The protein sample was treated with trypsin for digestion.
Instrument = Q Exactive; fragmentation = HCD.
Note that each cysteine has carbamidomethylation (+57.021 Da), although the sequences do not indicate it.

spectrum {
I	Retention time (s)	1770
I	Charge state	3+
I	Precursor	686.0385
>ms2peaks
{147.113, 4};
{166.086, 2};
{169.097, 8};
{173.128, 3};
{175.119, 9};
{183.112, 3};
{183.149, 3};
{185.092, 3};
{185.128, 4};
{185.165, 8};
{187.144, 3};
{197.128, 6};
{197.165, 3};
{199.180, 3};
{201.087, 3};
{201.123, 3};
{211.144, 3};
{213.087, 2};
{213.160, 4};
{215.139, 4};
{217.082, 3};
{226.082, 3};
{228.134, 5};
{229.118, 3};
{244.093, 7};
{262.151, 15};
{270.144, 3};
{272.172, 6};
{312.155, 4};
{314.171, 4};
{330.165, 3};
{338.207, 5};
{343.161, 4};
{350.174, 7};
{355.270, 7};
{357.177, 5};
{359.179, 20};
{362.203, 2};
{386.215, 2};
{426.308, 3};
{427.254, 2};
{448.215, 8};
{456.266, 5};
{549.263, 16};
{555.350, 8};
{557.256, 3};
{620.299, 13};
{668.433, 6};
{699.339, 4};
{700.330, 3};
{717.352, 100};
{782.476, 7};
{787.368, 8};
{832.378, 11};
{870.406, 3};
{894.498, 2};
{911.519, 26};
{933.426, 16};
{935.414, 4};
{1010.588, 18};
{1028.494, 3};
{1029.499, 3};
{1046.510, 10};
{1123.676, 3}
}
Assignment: KLIAELNEVLTDPATGESR
Probability: 99%
Chemical formula: C88H150N24O32
Calculated monoisotopic mass: 2055.0848 Da
Mass error: +4.3 ppm
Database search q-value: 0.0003
Measured neutral mass: 2055.094 Da
Fragment annotation: 175.119 = y1 | 262.151 = y2 | 448.215 = y4 | 549.263 = y5 | 620.299 = y6 | 717.352 = y7 | 359.179 = y7²⁺ | 832.378 = y8 | 933.426 = y9 | 1046.510 = y10 | 355.270 = b3 | 426.308 = b4 | 555.350 = b5 | 668.433 = b6 | 782.476 = b7 | 911.519 = b8 | 456.266 = b8²⁺ | 1010.588 = b9 | 1123.676 = b10 | 699.339 = y7-H2O | 700.330 = y7-NH3 | 350.174 = y7-H2O²⁺ | 1028.494 = y10-H2O | 894.498 = b8-NH3 | 169.097 = int(PA) | 185.092 = int(DP-CO) | 185.128 = int(IA) | 185.165 = int(VL-CO) | 187.144 = int(LT-CO) | 197.128 = int(LT-H2O) | 201.087 = int(AE) | 201.123 = int(EV-CO) | 213.087 = int(DP) | 213.160 = int(VL) | 215.139 = int(LT) | 217.082 = int(TD) | 226.082 = int(NE-H2O) | 228.134 = int(LN) | 229.118 = int(EV) | 244.093 = int(NE) | 270.144 = int(PAT) | 312.155 = int(LTD-H2O) | 314.171 = int(IAE) | 330.165 = int(LTD) | 343.161 = int(NEV) | 357.177 = int(ELN) | 427.254 = int(LIAE) | 1029.499 = y10-H2O isotope